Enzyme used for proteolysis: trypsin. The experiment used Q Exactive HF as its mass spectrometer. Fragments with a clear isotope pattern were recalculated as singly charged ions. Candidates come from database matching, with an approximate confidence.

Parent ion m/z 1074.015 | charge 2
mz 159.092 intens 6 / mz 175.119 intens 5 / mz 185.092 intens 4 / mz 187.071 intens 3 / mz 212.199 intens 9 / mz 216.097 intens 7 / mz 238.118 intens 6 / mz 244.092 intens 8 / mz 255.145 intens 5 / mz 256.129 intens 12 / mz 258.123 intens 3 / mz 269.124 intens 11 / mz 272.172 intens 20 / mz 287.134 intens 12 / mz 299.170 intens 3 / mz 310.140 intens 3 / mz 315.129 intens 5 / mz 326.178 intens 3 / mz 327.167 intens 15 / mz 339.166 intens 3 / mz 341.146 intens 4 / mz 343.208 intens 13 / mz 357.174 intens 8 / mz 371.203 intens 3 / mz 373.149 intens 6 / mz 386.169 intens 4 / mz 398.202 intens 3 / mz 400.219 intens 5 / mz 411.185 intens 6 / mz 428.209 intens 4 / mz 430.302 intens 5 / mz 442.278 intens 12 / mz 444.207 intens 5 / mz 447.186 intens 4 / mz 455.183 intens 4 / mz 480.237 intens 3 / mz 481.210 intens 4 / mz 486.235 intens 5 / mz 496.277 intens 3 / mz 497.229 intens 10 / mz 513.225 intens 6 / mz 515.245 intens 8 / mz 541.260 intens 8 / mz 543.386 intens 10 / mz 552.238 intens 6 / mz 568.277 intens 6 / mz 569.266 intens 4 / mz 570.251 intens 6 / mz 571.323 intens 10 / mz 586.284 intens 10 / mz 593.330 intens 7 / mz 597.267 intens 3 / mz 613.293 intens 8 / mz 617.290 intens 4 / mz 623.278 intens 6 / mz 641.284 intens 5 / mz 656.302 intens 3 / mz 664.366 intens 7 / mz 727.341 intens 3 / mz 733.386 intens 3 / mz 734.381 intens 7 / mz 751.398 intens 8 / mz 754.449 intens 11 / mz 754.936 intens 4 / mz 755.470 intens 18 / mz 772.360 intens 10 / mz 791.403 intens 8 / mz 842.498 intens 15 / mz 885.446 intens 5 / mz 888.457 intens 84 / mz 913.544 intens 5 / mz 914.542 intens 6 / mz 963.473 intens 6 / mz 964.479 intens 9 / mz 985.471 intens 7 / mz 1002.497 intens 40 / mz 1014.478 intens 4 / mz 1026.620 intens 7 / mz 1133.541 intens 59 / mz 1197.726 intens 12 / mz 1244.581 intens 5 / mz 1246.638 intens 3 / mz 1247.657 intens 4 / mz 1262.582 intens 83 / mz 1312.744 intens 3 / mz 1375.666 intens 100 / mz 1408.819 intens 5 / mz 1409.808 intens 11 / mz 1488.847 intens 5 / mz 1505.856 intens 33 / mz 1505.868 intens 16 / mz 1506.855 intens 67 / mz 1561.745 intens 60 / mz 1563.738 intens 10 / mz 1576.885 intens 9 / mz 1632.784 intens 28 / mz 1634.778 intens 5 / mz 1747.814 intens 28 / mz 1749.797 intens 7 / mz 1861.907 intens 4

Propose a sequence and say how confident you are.
* ASQLDAWLEMNPGYEVAPR, 0.99

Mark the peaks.
mz,ion
175.12,y1+
272.17,y2+
343.21,y3+
442.28,y4+
571.32,y5+
734.38,y6+
791.40,y7+
888.46,y8+
1002.50,y9+
1133.54,y10+
1262.58,y11+
1375.67,y12+
1561.75,y13+
1632.78,y14+
1747.81,y15+
287.13,b3+
400.22,b4+
515.25,b5+
586.28,b6+
772.36,b7+
885.45,b8+
255.15,y2-NH3+
985.47,y9-NH3+
1244.58,y11-H2O+
623.28,y11-NH3++
269.12,b3-H2O+
568.28,b6-H2O+
187.07,internal DA
216.10,internal SQ
258.12,internal AW
357.17,internal QLD
373.15,internal DAW
444.21,internal SQLD
447.19,internal PGYE
486.24,internal LDAW
617.29,internal PGYEVA
159.09,immonium W

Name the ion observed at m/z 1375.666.
At m/z 1375.666: y12+, corresponding to the last 12 residues (LEMNPGYEVAPR), charge 1+.

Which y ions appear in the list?
y1, y2, y3, y4, y5, y6, y7, y8, y9, y10, y11, y12, y13, y14 and y15.

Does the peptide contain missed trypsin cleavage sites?
Zero.